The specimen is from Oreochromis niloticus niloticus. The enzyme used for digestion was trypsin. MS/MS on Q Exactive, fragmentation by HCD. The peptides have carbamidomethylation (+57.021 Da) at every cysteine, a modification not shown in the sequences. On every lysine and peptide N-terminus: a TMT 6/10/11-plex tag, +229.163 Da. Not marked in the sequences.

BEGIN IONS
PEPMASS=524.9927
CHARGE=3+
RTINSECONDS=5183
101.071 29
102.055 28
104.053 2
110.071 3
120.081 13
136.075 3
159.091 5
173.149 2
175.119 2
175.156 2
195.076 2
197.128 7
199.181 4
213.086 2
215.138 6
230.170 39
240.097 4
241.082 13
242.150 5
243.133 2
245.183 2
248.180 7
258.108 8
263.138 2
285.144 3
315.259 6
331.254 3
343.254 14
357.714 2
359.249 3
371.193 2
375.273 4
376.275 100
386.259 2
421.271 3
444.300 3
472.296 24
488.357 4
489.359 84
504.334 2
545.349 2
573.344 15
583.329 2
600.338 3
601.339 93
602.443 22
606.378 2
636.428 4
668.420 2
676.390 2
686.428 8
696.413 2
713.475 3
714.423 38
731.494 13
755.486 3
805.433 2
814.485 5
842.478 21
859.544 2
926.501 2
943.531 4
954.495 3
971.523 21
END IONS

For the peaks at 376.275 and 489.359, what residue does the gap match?
Peak-to-peak difference 113.084; matches leucine or isoleucine (L/I), residue mass 113.084.

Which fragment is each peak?
376.275 y1 +K | 489.359 y2 +L | 245.183 y2²⁺ | 602.443 y3 +L | 859.544 y5 +QE | 343.254 b1 +L | 472.296 b2 +E | 601.339 b3 +E | 714.423 b4 +L | 842.478 b5 +Q | 971.523 b6 +E | 359.249 y1-NH3 | 713.475 y4-H2O | 421.271 y5-H2O²⁺ | 583.329 b3-H2O | 696.413 b4-H2O | 954.495 b6-NH3 | 315.259 a1 | 444.300 a2 | 573.344 a3 | 686.428 a4 | 814.485 a5 | 943.531 a6 | 215.138 int. EL-CO | 240.097 int. QE-H2O | 242.150 int. LQ | 243.133 int. EL | 258.108 int. QE | 371.193 int. ELQ | 101.071 immonium Q | 102.055 immonium E | 230.170 intact tag

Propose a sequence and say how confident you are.
LEELQELLK
Chance of being right: 0.99

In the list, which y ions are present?
y1, y2, y3 and y5.